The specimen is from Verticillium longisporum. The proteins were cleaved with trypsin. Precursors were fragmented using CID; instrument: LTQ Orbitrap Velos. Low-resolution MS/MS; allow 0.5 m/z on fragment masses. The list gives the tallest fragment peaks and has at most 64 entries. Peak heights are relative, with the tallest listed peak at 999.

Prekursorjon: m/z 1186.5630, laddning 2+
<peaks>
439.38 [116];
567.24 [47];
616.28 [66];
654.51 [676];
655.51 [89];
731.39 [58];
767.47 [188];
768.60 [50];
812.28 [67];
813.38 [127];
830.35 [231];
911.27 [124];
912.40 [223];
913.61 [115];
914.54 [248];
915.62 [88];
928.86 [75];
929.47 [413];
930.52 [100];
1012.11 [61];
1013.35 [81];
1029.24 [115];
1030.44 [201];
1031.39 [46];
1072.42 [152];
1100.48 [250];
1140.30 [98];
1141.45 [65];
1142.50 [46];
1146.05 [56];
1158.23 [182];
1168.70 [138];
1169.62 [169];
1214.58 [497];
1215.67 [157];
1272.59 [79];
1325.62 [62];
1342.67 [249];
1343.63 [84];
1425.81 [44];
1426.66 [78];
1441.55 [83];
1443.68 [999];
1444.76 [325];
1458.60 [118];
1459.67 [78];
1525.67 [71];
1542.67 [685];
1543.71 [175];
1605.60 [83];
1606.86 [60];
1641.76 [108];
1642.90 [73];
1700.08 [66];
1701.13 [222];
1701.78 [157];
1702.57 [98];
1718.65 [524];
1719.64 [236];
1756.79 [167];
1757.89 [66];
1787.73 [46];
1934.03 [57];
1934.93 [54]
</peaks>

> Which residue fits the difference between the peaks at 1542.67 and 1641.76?
For a gap of 99.09, the match is valine (V), with residue mass 99.07.

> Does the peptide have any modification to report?
No reportable modification.

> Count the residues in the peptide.
The peptide is 19 residues long.

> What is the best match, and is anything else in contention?
DLSNWDVVTQNWFISQYEK
Certainty: 99%

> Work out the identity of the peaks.
439.38,y3
567.24,y4
616.28,b5
654.51,y5
655.51,y5 13C
731.39,b6
767.47,y6
768.60,y6 13C
812.28,b7-H2O
813.38,b7-NH3
830.35,b7
911.27,b8-H2O
912.40,b8-NH3
914.54,y7
915.62,y7 13C
929.47,b8
930.52,b8 13C
1013.35,b9-NH3
1029.24,y16(2+)
1030.44,b9
1031.39,b9 13C
1072.42,y17(2+)
1100.48,y8
1214.58,y9
1215.67,y9 13C
1272.59,b11
1325.62,y10-NH3
1342.67,y10
1343.63,y10 13C
1425.81,y11-H2O
1426.66,y11-NH3
1441.55,b12-NH3
1443.68,y11
1444.76,y11 13C
1458.60,b12
1459.67,b12 13C
1525.67,y12-NH3
1542.67,y12
1543.71,y12 13C
1605.60,b13
1641.76,y13
1642.90,y13 13C
1701.78,b14-NH3
1718.65,b14
1719.64,b14 13C
1756.79,y14
1757.89,y14 13C
1787.73,b15-H2O
1934.03,b16
1934.93,b16 13C

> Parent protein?
beta-glucosidase (BN1723_012456, A0A0G4LJ67), residues 837 to 855 (other genes whose proteins hold it: 2).

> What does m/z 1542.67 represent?
m/z 1542.67 corresponds to y12, i.e. the last 12 residues (VTQNWFISQYEK), charge 1+.